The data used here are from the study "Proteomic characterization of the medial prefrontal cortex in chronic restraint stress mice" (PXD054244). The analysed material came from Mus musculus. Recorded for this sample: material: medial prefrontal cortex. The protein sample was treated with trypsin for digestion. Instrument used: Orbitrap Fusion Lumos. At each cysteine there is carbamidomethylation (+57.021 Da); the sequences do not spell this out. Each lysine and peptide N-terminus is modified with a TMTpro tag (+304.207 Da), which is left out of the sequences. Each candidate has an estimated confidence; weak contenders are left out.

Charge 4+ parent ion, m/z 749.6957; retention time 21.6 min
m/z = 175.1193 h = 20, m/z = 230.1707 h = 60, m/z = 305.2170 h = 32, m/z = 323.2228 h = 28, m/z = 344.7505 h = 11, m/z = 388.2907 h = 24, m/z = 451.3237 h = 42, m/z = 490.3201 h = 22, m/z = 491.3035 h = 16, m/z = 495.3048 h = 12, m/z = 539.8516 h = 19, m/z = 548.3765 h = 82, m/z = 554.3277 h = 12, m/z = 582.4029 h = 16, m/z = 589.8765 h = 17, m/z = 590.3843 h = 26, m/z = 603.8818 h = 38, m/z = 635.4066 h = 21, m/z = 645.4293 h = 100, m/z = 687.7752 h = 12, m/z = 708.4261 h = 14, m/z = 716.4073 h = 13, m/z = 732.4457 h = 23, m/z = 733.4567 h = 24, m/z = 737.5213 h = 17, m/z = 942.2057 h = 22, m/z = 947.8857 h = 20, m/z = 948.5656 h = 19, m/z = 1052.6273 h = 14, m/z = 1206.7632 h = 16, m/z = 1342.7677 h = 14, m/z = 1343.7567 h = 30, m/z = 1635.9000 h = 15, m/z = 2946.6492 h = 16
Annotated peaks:
tag ion 305.2170
y3(2+) 323.2228
y1 451.3237
b4(2+) 539.8516
y2 548.3765
b5(2+) 603.8818
y3 645.4293
b1 737.5213
b5 1206.7632
Shortlist:
1) KVNQQPNANDKNSPPK 90%
PTMs: only the fixed ones
Theoretical neutral mass: 2994.7357 Da
Precursor error: +6.0 ppm
Share of listed intensity explained: 43%
From protein: Ubiquitin carboxyl-terminal hydrolase 14 (Usp14, Q9JMA1)
Species: Mus musculus